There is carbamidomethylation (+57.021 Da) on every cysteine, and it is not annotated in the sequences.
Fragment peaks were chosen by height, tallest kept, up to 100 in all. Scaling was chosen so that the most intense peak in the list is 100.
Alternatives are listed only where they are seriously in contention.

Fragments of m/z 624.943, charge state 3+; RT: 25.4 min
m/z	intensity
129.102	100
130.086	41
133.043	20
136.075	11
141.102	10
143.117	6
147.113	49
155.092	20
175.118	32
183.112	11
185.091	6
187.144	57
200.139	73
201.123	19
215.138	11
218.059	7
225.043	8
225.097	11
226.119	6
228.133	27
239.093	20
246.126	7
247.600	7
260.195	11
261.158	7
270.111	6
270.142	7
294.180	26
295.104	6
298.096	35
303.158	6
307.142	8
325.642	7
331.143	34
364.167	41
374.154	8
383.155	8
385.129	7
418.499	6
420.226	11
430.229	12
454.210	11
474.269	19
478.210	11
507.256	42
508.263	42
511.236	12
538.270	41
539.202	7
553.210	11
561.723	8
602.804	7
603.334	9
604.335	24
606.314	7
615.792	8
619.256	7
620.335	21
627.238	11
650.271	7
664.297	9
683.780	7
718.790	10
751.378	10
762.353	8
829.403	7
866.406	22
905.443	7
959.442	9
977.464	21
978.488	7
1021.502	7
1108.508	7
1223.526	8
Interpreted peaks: y1 +K at 147.113, y2 +L at 260.195, y3 +C at 420.226, y4 +S at 507.256, y5 +L at 620.335, y6 +M at 751.378, y7 +D at 866.406, y9 +NQ at 1108.508, y10 +D at 1223.526, b2 +HC at 298.096, b3 +S at 385.129, b5 +HK at 650.271, b5++ at 325.642, b6++ +D at 383.155, b9++ +NQD at 561.723, b10++ +M at 627.238, b11++ +L at 683.780, y1-H2O at 129.102, y1-NH3 at 130.086, b6-H2O++ at 374.154, b9-NH3++ at 553.210, b12-NH3++ at 718.790, parent-NH3+++ at 619.256, Imm-C(cam) at 133.043
Top hit: HCSHKDNQDMLSCLK (0.99)
Chemical formula: C74H121N25O26S3
Intensity explained: 37%
Cleavages seen: 11 of 14
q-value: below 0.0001
Measured neutral mass: 1871.807 Da

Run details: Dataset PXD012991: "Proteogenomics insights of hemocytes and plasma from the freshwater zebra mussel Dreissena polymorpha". The material is from Dreissena polymorpha. Protease: trypsin. Recorded on Q Exactive.